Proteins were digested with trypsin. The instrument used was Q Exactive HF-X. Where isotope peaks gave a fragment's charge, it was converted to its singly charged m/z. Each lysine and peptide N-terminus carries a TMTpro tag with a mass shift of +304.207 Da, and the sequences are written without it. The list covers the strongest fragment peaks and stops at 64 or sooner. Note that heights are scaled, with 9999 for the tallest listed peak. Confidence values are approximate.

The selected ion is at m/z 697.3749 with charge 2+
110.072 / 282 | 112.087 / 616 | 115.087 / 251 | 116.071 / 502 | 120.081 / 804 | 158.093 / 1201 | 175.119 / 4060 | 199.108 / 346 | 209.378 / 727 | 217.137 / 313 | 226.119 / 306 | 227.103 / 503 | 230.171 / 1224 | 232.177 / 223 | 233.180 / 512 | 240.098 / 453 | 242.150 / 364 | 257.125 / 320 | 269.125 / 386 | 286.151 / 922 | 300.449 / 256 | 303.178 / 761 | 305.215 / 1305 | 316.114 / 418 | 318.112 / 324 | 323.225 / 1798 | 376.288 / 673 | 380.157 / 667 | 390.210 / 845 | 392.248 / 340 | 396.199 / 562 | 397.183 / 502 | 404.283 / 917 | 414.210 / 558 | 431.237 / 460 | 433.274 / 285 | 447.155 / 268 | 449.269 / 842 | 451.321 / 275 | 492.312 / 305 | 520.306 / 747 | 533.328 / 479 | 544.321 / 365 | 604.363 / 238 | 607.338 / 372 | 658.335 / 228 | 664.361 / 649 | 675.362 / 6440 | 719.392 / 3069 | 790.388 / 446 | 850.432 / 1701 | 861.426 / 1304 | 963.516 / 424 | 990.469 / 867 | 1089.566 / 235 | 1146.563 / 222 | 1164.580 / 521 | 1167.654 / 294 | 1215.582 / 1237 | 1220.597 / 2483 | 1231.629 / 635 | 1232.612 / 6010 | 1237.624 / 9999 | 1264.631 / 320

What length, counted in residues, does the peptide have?
Number of residues: 9.

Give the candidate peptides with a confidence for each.
VEADMIQQR
Estimated confidence: near certain
Not ruled out: n/a

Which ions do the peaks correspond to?
175.119: y1, 303.178: y2, 431.237: y3, 544.321: y4, 675.362: y5, 790.388: y6, 861.426: y7, 990.469: y8, 404.283: b1, 533.328: b2, 604.363: b3, 719.392: b4, 850.432: b5, 963.516: b6, 158.093: y1-NH3, 286.151: y2-NH3, 414.210: y3-NH3, 658.335: y5-NH3, 376.288: a1, 316.114: internal EAD, 318.112: internal ADM, 447.155: internal EADM, 112.087: Imm-R-NH3, 305.215: intact tag

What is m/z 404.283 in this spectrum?
m/z 404.283, ion b1, the first residue (V), charge 1+.